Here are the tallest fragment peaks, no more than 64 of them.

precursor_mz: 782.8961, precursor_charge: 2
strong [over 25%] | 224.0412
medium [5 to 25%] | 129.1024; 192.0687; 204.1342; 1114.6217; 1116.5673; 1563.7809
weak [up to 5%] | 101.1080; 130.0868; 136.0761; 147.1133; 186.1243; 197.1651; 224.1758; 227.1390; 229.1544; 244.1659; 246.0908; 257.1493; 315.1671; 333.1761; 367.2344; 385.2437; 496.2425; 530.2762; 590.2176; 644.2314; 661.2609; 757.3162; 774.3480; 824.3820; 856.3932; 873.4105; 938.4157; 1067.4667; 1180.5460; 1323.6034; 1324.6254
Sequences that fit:
#1 KLE[+14.0157]LENAEQYEGK	0.90
Modifications: methylation on E3
Monoisotopic mass: 1563.7781 Da
Explained intensity: 24%
Bond coverage: 9 of 12
Protein: Ferredoxin--NADP reductase 2 (yumC, O05268)
Residues: 128-140
Taxon: Bacillus subtilis
Order taken from the database: K1-L2, A7-Q9
Assigned peaks: 101.1080: a(1), 129.1024: y(1)-H2O, 130.0868: y(1)-NH3, 136.0761: Imm-Y, 147.1133: y(1), 186.1243: y(2)-H2O, 204.1342: y(2), 224.1758: b(2)-H2O, 315.1671: y(3)-H2O, 333.1761: y(3), 367.2344: b(3)-H2O, 385.2437: b(3), 496.2425: y(4), 824.3820: y(7), 938.4157: y(8), 1067.4667: y(9), 1180.5460: y(10), 1323.6034: y(11)

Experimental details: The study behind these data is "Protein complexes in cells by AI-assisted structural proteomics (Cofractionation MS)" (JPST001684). Derived from Bacillus subtilis subsp. subtilis str. 168. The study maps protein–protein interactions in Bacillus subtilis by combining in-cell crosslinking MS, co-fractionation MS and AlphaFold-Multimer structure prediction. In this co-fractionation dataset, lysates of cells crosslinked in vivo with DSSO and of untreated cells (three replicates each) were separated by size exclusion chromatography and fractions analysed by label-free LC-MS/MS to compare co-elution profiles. Sample details: strain: 168. The enzyme used for digestion was trypsin. Spectra were acquired on Q Exactive.